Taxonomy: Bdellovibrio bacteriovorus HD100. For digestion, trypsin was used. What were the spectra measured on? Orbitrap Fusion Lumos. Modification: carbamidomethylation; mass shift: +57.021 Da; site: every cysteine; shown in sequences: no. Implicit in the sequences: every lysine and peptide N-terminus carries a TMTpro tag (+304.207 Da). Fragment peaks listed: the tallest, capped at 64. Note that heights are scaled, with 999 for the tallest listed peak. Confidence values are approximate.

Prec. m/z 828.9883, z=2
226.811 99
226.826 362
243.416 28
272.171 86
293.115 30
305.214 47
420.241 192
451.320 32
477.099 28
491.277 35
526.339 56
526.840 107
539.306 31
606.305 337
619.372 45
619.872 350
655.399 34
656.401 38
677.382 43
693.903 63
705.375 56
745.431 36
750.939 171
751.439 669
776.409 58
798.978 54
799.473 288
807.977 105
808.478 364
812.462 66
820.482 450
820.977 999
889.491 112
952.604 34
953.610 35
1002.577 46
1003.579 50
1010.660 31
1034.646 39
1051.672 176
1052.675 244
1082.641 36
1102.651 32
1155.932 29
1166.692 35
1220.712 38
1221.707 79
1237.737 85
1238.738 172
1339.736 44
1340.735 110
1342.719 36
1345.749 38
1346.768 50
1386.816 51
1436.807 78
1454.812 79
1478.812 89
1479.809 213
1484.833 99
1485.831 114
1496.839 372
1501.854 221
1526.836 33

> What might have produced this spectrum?
1. DADVALLVGARPR (99%)

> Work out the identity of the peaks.
820.482 is p-NH3^2+; 606.305 is b_3; 420.241 is b_1; 1051.672 is y_10; 889.491 is b_6; 272.171 is y_2; 1237.737 is y_12; 776.409 is b_5; 526.339 is y_10^2+; 705.375 is b_4; 1003.579 is b_7 isotope; 305.214 is tag ion; 1002.577 is b_7; 619.372 is y_12^2+; 677.382 is a_4; 1034.646 is y_10-NH3; 1220.712 is y_12-NH3; 491.277 is b_2; 953.610 is y_9 isotope; 1166.692 is y_11; 655.399 is y_6; 952.604 is y_9; 539.306 is y_5-NH3

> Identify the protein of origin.
Malate dehydrogenase (mdh, P61973), residues 82 to 94.

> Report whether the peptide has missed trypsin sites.
Missed cleavages: none.

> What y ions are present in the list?
y2, y6, y9, y10, y11 and y12.